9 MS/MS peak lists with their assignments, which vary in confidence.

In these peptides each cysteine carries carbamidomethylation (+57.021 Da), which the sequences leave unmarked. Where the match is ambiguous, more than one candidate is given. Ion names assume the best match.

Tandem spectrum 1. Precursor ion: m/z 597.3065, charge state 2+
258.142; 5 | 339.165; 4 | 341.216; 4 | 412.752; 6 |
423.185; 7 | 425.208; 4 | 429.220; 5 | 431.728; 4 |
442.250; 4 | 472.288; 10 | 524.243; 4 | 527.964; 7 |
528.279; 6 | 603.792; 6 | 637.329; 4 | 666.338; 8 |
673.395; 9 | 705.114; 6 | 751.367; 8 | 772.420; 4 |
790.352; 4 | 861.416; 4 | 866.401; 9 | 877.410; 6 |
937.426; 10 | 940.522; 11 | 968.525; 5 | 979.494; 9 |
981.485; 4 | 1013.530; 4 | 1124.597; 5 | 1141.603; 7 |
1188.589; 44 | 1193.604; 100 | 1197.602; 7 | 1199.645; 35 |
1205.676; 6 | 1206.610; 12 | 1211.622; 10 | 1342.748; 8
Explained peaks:
666.338: y5
429.220: b3
528.279: b4
877.410: y7-17
1193.604: p
Leading candidate: LWEVYGDRR
Reliability: 0.85
Formula: C54H80N16O15; From protein: Pre-mRNA-processing factor 17 (Cdc40, Q9DC48); Measured neutral mass: 1192.598 Da; Order not fixed by the main ion series: L1-E3, Y5-R9

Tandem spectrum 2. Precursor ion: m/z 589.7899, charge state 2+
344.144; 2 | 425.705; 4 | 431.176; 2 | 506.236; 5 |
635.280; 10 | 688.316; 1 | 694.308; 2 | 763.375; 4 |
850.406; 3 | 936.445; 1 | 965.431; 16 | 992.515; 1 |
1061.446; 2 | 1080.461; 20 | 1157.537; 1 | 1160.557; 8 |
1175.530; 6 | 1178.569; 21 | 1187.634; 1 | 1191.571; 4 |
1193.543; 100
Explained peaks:
694.308: y6
936.445: y8
1178.569: p
Leading candidate: ELNKEMASEK
Reliability: 0.60
Measured neutral mass: 1177.565 Da

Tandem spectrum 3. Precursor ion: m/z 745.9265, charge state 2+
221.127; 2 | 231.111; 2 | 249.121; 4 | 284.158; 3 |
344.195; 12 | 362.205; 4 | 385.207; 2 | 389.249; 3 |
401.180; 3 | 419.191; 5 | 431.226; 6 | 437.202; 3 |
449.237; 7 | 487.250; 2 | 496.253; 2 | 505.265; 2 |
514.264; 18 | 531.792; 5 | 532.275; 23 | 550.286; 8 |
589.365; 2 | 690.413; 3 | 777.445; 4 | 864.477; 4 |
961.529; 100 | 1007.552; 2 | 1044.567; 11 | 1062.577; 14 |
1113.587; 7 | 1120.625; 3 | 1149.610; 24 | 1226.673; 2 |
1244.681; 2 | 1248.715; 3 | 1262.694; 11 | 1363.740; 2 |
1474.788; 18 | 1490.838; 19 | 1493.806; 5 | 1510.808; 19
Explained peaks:
1120.625: y10
1248.715: y11
1226.673: b11-17
1490.838: p
Leading candidate: LEKPVLLSEFSTK
Reliability: 0.60
Measured neutral mass: 1489.838 Da

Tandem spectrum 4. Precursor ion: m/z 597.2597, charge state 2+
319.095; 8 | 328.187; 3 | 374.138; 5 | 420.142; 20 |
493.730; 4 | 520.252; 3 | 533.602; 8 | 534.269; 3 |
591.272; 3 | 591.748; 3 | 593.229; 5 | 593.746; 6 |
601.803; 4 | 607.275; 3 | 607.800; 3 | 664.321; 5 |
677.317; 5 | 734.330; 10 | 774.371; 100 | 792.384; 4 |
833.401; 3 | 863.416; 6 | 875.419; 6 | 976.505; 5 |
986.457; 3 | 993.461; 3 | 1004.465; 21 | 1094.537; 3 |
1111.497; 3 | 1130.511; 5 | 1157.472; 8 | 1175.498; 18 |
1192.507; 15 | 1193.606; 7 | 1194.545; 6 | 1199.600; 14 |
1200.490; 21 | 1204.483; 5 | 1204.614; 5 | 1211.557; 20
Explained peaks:
677.317: y7
774.371: y8
875.419: y9
1004.465: y10
319.095: b2
420.142: b3
986.457: y10-18
493.730: y10-18^2+
Leading candidate: [Acetyl]-M[Oxidation]ETPAGESSAR
Reliability: 0.90
Formula: C46H76N14O21S; From protein: Microtubule cross-linking factor 2 (Mtcl2, E1U8D0); Measured neutral mass: 1192.505 Da; Order not fixed by the main ion series: A5-R11

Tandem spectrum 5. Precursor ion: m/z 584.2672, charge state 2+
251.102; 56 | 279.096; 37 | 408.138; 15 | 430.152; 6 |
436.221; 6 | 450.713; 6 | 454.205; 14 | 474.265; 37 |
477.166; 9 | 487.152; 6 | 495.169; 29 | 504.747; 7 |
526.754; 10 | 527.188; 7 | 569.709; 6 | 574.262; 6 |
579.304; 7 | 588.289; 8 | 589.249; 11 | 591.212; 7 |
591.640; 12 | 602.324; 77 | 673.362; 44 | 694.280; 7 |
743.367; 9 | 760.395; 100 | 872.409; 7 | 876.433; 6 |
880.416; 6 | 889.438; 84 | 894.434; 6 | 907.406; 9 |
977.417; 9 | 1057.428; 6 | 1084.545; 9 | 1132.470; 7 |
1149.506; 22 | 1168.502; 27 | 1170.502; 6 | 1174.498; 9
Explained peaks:
474.265: y4
602.324: y5
673.362: y6
760.395: y7
889.438: y8
526.754: y9^2+
279.096: b2
408.138: b3
495.169: b4
743.367: y7-17
872.409: y8-17
436.221: y8-18^2+
477.166: b4-18
251.102: a2
Leading candidate: DYESAQGEIR
Reliability: 0.99
Formula: C48H74N14O20; From protein: Uveal autoantigen with coiled-coil domains and ankyrin repeats (Uaca, Q8CGB3); Measured neutral mass: 1166.520 Da; Order not fixed by the main ion series: G7-R10

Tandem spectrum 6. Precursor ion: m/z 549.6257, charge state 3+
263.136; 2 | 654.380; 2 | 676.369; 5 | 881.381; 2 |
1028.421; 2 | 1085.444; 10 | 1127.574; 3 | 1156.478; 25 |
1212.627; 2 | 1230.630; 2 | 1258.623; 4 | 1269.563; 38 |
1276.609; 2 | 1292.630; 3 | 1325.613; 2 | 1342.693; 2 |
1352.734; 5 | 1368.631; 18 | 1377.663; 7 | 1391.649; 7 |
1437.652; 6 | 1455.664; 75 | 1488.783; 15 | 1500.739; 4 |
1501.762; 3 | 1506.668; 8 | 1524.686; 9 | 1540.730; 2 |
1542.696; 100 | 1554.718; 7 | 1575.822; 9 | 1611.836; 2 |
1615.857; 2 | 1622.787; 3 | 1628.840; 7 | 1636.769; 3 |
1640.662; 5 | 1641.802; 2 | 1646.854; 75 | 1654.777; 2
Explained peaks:
676.369: y11^2+
1488.783: y12
1575.822: y13
1258.623: b11
1500.739: b13
1230.630: a11
1646.854: p
Leading candidate: ASHQDRELLAHLEK
Reliability: 0.90
Formula: C70H115N23O23; From protein: Protein bicaudal D homolog 2 (Bicd2, Q921C5); Measured neutral mass: 1645.855 Da; Order not fixed by the main ion series: Q4-H11, L12-E13

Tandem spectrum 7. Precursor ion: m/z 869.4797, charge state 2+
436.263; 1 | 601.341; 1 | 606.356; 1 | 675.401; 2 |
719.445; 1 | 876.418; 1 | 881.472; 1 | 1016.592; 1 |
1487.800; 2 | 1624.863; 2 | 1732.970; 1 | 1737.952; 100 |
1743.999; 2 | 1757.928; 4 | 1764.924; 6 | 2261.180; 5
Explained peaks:
1487.800: y12
1624.863: y13
606.356: b5
719.445: b6
1737.952: p
Leading candidate: IHLLELEKVNELCK
Reliability: 0.90
Formula: C77H132N20O23S; Measured neutral mass: 1736.945 Da; Order not fixed by the main ion series: L3-E5, E7-K14

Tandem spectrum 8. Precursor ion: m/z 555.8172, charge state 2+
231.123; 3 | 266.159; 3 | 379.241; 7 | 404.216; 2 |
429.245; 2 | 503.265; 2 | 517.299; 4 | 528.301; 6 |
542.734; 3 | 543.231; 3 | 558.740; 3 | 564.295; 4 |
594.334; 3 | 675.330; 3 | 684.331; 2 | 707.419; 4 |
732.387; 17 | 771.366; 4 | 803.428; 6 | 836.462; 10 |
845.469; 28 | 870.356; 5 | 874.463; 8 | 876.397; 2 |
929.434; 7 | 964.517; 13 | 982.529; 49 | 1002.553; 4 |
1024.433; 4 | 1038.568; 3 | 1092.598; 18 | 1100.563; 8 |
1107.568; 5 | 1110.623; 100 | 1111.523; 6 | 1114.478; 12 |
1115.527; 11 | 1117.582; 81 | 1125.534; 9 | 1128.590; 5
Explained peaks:
404.216: y3
517.299: y4
732.387: y6
845.469: y7
982.529: y8
266.159: b2
379.241: b3
594.334: b5
707.419: b6
836.462: b7
964.517: b8
1110.623: p
Leading candidate: KHISQLEQK
Reliability: 0.99
Formula: C48H83N15O15; From protein: Centrosomal protein of 85 kDa (Cep85, Q8BMK0); Measured neutral mass: 1109.620 Da; Order not fixed by the main ion series: S4-Q5

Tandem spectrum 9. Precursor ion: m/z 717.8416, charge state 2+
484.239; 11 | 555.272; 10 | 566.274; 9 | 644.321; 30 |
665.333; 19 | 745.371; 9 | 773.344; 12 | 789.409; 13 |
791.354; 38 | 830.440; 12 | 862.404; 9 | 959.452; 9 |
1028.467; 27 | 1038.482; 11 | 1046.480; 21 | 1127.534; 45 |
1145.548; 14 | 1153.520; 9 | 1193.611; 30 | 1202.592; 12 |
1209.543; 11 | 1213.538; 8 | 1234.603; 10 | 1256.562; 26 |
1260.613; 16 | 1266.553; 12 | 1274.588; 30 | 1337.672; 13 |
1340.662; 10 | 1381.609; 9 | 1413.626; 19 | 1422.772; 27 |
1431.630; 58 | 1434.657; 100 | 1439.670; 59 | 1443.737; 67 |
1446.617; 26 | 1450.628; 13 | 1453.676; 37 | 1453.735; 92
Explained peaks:
644.321: y6
745.371: y7
791.354: b8
773.344: b8-18
Leading candidate: MVTSSSPTDTPSPK
Reliability: 0.60
Measured neutral mass: 1433.669 Da

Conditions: Species: Mus musculus. Proteins were cut into peptides with trypsin. MS instrument: timsTOF Pro 2. These are deconvoluted peaks, so an ion of higher charge, the precursor included, can appear at its 1+ m/z.